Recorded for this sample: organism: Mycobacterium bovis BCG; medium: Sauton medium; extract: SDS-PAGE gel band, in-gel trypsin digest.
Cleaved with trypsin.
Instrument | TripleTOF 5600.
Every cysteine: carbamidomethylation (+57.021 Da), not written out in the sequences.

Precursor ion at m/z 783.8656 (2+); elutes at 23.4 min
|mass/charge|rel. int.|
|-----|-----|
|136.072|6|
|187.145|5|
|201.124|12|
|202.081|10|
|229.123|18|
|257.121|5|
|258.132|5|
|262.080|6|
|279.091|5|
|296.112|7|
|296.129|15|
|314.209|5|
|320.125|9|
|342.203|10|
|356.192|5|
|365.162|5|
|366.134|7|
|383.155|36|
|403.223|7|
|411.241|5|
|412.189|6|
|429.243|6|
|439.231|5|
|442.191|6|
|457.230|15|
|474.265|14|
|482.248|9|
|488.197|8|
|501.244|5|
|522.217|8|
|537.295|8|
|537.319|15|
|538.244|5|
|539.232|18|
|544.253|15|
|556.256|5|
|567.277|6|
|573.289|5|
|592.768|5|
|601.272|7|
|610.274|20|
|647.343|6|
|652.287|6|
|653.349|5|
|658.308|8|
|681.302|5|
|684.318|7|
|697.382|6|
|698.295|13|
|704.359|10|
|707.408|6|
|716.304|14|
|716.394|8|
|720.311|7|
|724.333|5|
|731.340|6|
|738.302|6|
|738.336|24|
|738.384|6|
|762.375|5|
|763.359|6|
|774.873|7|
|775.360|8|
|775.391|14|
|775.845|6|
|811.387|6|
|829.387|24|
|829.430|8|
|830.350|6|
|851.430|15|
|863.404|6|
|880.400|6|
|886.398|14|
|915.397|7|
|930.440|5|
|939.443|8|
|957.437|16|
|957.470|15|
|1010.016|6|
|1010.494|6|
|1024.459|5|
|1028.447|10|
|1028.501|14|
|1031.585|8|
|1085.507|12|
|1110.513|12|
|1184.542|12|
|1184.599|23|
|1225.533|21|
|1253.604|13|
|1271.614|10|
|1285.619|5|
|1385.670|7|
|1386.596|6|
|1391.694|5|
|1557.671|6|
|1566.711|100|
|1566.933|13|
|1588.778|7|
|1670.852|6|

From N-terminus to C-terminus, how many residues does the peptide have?
16 amino acid residues.

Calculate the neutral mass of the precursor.
1565.717 Da, i.e. (m/z − 1.00728) × 2.

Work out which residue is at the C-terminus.
Tyrosine [Y].

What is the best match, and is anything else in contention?
DLLDSGDIGAAGVSNY, 0.99

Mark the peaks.
1566.711 is prec, 383.155 is y3, 738.336 is y8, 829.387 is b8, 1184.599 is b13, 1225.533 is y13, 610.274 is y6, 539.232 is y5, 229.123 is b2, 957.437 is b10, 851.430 is y9, 457.230 is b4, 296.129 is y2, 544.253 is b5, 886.398 is b9, 716.304 is b7, 1028.501 is b11, 1253.604 is b14-18, 698.295 is b7-18, 201.124 is a2, 1085.507 is b12, 1110.513 is y12, 202.081 is SN internal, 342.203 is b3, 1271.614 is b14, 522.217 is y5-17, 939.443 is b10-18, 775.360 is prec-17^2, 601.272 is b6, 720.311 is y8-18, 1385.670 is b15, 366.134 is y3-17, 774.873 is prec-18^2, 1010.494 is b11-18, 811.387 is b8-18, 681.302 is y7, 573.289 is a6, 279.091 is y2-17, 257.121 is GAAG internal, 314.209 is a3, 439.231 is b4-18

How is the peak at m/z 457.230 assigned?
The signal at m/z 457.230 corresponds to b4, namely the first 4 residues (DLLD), charge 1+.

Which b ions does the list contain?
b2, b3, b4, b5, b6, b7, b8, b9, b10, b11, b12, b13, b14 and b15.